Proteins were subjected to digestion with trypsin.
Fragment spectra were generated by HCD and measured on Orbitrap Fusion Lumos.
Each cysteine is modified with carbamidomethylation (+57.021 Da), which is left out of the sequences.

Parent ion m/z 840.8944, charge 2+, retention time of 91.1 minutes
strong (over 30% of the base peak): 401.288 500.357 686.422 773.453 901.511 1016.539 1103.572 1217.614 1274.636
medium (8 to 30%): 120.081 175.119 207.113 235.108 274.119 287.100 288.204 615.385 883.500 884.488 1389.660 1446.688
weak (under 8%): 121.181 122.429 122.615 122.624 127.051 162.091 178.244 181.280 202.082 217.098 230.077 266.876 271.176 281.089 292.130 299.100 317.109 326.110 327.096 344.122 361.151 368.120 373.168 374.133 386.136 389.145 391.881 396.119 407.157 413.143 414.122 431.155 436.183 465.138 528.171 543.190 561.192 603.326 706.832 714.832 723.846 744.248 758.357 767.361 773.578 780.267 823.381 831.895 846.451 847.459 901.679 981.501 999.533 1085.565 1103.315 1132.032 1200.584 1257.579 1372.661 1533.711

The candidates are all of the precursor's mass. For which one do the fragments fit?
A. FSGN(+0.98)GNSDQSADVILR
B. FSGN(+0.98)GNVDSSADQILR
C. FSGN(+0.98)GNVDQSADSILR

Selected: A, FSGN(+0.98)GNSDQSADVILR. Matched b and y ions stand at 20 for A, 14 for B and 14 for C.

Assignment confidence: 0.99
Marked peaks: immonium F at 120.081, y1 at 175.119, int(NS) at 202.082, a2 at 207.113, b2-H2O at 217.098, int(GN(+0.98)G) at 230.077, b2 at 235.108, y2-NH3 at 271.176, b3-H2O at 274.119, int(N(+0.98)GN) at 287.100, y2 at 288.204, b3 at 292.130, int(NSD-H2O) at 299.100, int(NSD) at 317.109, int(GN(+0.98)GN) at 344.122, int(N(+0.98)GNS) at 374.133, b4-H2O at 389.145, y3 at 401.288, b4 at 407.157, y4 at 500.357, b6-NH3 at 561.192, y5 at 615.385, y6 at 686.422, y14^2+ at 723.846, y15-H2O^2+ at 758.357, y15^2+ at 767.361, y7 at 773.453, p-H2O^2+ at 831.895, y8-H2O at 883.500, y8-NH3 at 884.488, y8 at 901.511, y9 at 1016.539, y10-H2O at 1085.565, y10 at 1103.572, y11-NH3 at 1200.584, y11 at 1217.614, y12 at 1274.636, y13 at 1389.660, y14 at 1446.688, y15 at 1533.711